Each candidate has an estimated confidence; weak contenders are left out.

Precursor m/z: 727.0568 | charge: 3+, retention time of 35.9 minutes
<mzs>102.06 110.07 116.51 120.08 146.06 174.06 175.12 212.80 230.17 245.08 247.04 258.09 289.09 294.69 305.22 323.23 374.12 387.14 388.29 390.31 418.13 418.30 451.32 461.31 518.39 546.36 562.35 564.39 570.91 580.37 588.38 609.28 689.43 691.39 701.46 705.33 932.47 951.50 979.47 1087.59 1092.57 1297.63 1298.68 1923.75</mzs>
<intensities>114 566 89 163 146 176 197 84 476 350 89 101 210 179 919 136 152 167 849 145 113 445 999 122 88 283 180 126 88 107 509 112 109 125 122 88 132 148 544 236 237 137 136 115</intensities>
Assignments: imm E at 102.06, imm H at 110.07, a1 at 146.06, b1 at 174.06, b2 at 289.09, y2(2+) at 294.69, whole tag at 305.22, internal PC(+57.02)E at 387.14, b3 at 418.13, y1 at 451.32, y2 at 588.38, y3 at 701.46, b5 at 979.47, y6 at 1087.59, b6 at 1092.57
Interpretation: (+42.01)-MDEEK(+304.21)LPC(+57.02)ELHK(+304.21)
Est. probability: 0.99
Modified residues: acetylation on the N-terminus, a TMTpro tag on K5, carbamidomethylation on C8 and a TMTpro tag on K12; Theoretical neutral mass: 2178.1310 Da; Precursor error: +8.1 ppm; Intensity explained: 49%; Cleavages seen: 8 of 11; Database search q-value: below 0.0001; Source protein: PH and SEC7 domain-containing protein 2 (Psd2, Q6P1I6); Observed mass: 2178.149 Da

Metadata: The biological material was derived from Mus musculus. Conditions of this sample: material: medial prefrontal cortex. Digestion: trypsin. Instrument | Orbitrap Fusion Lumos.